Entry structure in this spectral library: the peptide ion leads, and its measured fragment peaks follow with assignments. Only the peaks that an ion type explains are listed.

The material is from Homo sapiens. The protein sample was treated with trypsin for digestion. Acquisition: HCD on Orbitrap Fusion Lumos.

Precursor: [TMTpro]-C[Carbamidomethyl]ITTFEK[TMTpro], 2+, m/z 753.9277
305.214 (57) "cleaved tag"
437.250 (18) "a(1)+"
451.320 (100) "y(1)+"
465.245 (99) "b(1)+"
550.333 (25) "a(2)+"
562.351 (7) "y(2)-H2O+"
578.329 (65) "b(2)+"
580.362 (50) "y(2)+"
661.367 (7) "b(3)-H2O+"
679.376 (53) "b(3)+"
727.431 (52) "y(3)+"
744.922 (23) "parent-H2O++"
762.413 (20) "b(4)-H2O+"
780.424 (45) "b(4)+"
828.477 (50) "y(4)+"
899.495 (12) "a(5)+"
909.482 (23) "b(5)-H2O+"
927.492 (41) "b(5)+"
929.525 (80) "y(5)+"
1028.538 (11) "a(6)+"
1042.609 (44) "y(6)+"
1056.534 (69) "b(6)+"
How sure: 99%

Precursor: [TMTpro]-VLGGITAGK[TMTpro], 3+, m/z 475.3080
404.283 (30) "b(1)+"
451.320 (18) "y(1)+"
508.341 (88) "y(2)+"
517.367 (17) "b(2)+"
574.388 (17) "b(3)+"
579.378 (32) "y(3)+"
631.410 (100) "b(4)+"
680.426 (12) "y(4)+"
716.499 (11) "a(5)+"
744.494 (20) "b(5)+"
How sure: 99%

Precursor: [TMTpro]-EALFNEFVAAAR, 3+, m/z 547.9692
120.081 (75) "Imm-F"
158.093 (4) "y(1)-NH3+"
171.113 (1) "internal-VA"
175.119 (14) "y(1)+"
216.098 (3) "internal-NE-CO"
219.149 (5) "internal-FV-CO"
226.082 (8) "internal-NE-H2O"
229.130 (7) "y(2)-NH3+"
242.150 (2) "internal-VAA"
244.093 (8) "internal-NE"
246.156 (4) "y(2)+"
247.144 (2) "internal-FV"
262.119 (11) "internal-FN"
300.167 (5) "y(3)-NH3+"
317.193 (11) "y(3)+"
318.181 (2) "internal-FVA"
371.204 (4) "y(4)-NH3+"
388.230 (53) "y(4)+"
391.161 (6) "internal-FNE"
406.262 (1) "a(1)+"
434.257 (17) "b(1)+"
470.272 (1) "y(5)-NH3+"
477.300 (4) "a(2)+"
487.299 (52) "y(5)+"
505.295 (56) "b(2)+"
590.384 (12) "a(3)+"
600.368 (2) "b(3)-H2O+"
617.340 (1) "y(6)-NH3+"
618.379 (100) "b(3)+"
634.367 (46) "y(6)+"
737.452 (6) "a(4)+"
745.399 (3) "y(7)-H2O+"
763.409 (18) "y(7)+"
765.447 (33) "b(4)+"
851.494 (1) "a(5)+"
860.426 (4) "y(8)-NH3+"
877.452 (22) "y(8)+"
879.489 (13) "b(5)+"
980.537 (2) "a(6)+"
991.505 (2) "b(6)-NH3+"
1007.495 (3) "y(9)-NH3+"
1008.531 (14) "b(6)+"
1024.520 (4) "y(9)+"
1138.573 (3) "b(7)-NH3+"
1155.599 (1) "b(7)+"
How sure: 99%

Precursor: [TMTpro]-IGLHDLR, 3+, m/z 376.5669
110.072 (65) "Imm-H"
158.093 (6) "y(1)-NH3+"
175.119 (28) "y(1)+"
201.124 (10) "internal-DL-CO"
229.119 (2) "internal-DL"
251.151 (2) "internal-LH"
253.093 (17) "internal-HD"
270.193 (1) "y(2)-H2O+"
270.648 (28) "y(4)++"
271.177 (7) "y(2)-NH3+"
288.203 (100) "y(2)+"
305.215 (15) "cleaved tag"
308.172 (3) "internal-GLH"
355.701 (1) "y(6)++"
366.178 (4) "internal-LHD"
386.204 (3) "y(3)-NH3+"
390.305 (14) "a(1)+"
403.231 (30) "y(3)+"
418.300 (22) "b(1)+"
420.750 (1) "b(5)++"
423.199 (6) "internal-GLHD"
447.326 (1) "a(2)+"
475.321 (61) "b(2)+"
523.263 (3) "y(4)-NH3+"
540.290 (17) "y(4)+"
560.410 (13) "a(3)+"
588.405 (13) "b(3)+"
653.374 (3) "y(5)+"
693.369 (2) "y(6)-NH3+"
710.395 (23) "y(6)+"
How sure: 99%